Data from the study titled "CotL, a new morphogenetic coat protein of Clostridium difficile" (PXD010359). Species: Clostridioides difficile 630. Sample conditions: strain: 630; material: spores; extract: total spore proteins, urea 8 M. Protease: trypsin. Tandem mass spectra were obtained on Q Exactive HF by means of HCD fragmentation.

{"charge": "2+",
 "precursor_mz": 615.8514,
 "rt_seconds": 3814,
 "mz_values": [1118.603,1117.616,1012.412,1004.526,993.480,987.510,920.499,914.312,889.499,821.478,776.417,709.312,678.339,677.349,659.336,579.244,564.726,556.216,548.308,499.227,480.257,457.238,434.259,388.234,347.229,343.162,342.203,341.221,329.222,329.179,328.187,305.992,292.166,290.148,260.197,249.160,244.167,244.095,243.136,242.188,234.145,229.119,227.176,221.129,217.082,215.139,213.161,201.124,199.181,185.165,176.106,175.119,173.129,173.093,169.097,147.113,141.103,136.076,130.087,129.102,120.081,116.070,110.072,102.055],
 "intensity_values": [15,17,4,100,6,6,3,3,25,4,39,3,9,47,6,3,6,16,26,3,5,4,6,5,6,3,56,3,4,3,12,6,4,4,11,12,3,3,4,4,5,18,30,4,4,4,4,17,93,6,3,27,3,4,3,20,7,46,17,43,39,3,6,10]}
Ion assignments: 102.055 = imm(E) | 129.102 = y1-H2O | 130.087 = y1-NH3 | 147.113 = y1 | 173.129 = int SI-CO | 185.165 = int LV-CO | 199.181 = a2 | 201.124 = int SI | 213.161 = int LV | 227.176 = b2 | 229.119 = int LD | 242.188 = y2-H2O | 244.095 = int EN | 260.197 = y2 | 328.187 = int DLV | 329.222 = y3-H2O | 342.203 = b3 | 343.162 = int VEN | 347.229 = y3 | 434.259 = y4 | 548.308 = y5 | 659.336 = y6-H2O | 677.349 = y6 | 776.417 = y7 | 889.499 = y8 | 987.510 = y9-NH3 | 1004.526 = y9 | 1117.616 = y10
Peptide call: ILDLVENSSIK [very strong, 99%]
Mods: none
Theoretical neutral mass: 1229.6867 Da
Mass error: +1.2 ppm
Share of listed intensity explained: 69%
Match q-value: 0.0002
Source protein: K/Mg/Cd/Cu/Zn/Na/Ca/Na/H-transporting P-type ATPase (CD630_03130, Q18D50)
Location: 391-401
Protein's organism: Clostridioides difficile
Measured neutral mass: 1229.688 Da